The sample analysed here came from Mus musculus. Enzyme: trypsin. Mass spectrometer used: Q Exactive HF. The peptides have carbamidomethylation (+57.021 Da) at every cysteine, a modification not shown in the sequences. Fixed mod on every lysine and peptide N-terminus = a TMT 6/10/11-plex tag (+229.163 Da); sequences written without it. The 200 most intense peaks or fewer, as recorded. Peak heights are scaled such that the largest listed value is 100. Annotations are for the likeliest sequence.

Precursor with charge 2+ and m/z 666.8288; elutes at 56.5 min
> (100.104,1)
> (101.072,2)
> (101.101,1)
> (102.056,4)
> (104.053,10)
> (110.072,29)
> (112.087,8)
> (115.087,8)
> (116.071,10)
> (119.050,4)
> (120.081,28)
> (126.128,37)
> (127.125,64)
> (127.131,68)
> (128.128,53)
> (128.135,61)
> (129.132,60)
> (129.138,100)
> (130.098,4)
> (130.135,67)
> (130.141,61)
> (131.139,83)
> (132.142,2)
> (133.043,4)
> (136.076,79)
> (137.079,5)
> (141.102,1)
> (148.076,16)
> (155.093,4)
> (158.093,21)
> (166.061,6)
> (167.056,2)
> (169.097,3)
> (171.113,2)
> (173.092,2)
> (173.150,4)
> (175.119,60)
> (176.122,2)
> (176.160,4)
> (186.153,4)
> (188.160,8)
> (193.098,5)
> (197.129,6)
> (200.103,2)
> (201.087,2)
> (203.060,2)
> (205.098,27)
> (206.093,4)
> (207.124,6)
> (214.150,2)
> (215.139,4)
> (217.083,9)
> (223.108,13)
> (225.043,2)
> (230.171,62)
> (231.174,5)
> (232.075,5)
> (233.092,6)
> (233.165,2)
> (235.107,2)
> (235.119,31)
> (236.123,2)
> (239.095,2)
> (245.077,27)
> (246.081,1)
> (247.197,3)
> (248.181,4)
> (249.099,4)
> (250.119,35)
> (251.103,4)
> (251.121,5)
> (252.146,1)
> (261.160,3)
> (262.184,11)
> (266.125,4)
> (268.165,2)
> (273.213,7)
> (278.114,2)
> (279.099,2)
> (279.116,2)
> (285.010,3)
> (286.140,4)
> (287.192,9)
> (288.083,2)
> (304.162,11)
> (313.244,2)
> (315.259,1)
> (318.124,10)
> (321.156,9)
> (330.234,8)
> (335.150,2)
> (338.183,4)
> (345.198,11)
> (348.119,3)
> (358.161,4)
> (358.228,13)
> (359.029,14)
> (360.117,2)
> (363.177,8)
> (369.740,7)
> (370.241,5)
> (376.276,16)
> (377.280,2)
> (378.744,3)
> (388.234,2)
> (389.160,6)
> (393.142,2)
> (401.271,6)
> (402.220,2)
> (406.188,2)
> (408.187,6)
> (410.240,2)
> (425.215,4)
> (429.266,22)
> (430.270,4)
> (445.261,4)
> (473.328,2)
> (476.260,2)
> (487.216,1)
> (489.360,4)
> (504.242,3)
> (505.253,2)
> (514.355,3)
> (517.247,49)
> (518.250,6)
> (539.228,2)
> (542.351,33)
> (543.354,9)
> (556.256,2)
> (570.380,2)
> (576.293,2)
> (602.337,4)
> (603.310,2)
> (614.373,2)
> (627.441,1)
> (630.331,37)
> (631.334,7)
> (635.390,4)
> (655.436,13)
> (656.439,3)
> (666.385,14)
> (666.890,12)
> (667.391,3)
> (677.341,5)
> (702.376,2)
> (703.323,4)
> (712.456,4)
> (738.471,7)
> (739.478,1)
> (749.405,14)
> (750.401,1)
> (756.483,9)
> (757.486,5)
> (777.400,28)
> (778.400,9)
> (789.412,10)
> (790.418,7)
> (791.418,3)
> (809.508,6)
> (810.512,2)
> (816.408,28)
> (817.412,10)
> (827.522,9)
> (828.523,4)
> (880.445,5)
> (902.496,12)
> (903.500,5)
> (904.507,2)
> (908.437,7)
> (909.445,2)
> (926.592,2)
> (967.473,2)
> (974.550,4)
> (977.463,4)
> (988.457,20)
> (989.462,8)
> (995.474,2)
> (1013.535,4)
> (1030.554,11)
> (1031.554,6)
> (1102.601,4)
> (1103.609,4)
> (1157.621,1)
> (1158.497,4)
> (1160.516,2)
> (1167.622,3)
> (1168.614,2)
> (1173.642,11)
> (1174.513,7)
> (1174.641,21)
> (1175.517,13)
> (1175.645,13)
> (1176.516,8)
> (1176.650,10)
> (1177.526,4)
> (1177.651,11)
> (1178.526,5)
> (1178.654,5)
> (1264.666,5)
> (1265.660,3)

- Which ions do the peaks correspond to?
  175.119 is y1 | 338.183 is y2 | 425.215 is y3 | 556.256 is y4 | 703.323 is y5 | 816.408 is y6 | 988.457 is y8 | 345.198 is b1 | 402.220 is b2 | 517.247 is b3 | 630.331 is b4 | 777.400 is b5 | 908.437 is b6 | 995.474 is b7 | 158.093 is y1-NH3 | 321.156 is y2-NH3 | 408.187 is y3-NH3 | 539.228 is y4-NH3 | 977.463 is b7-H2O | 602.337 is a4 | 749.405 is a5 | 880.445 is a6 | 967.473 is a7 | 286.140 is internal GDL | 104.053 is immonium M | 112.087 is immonium R-NH3 | 120.081 is immonium F | 136.076 is immonium Y | 230.171 is whole tag | 126.128 is tag reporter | 127.125 is tag reporter | 127.131 is tag reporter | 128.128 is tag reporter | 128.135 is tag reporter | 129.132 is tag reporter | 129.138 is tag reporter | 130.135 is tag reporter | 130.141 is tag reporter | 131.139 is tag reporter | 132.142 is tag reporter+i | 137.079 is immonium Y+i | 176.122 is y1+i | 231.174 is whole tag+i | 518.250 is b3+i | 631.334 is b4+i | 778.400 is b5+i | 817.412 is y6+i | 909.445 is b6+i | 989.462 is y8+i

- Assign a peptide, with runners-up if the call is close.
  1. DGDLFMSYR (confidence 99%)
Further peaks fit a co-eluting peptide: GAALITAVACR/2 at m/z 666.39, with 335.150 is y2 | 358.228 is b2 | 406.188 is y3 | 429.266 is b3 | 505.253 is y4 | 542.351 is b4 | 576.293 is y5 | 655.436 is b5 | 677.341 is y6 | 756.483 is b6 | 827.522 is b7 | 926.592 is b8 | 974.550 is y9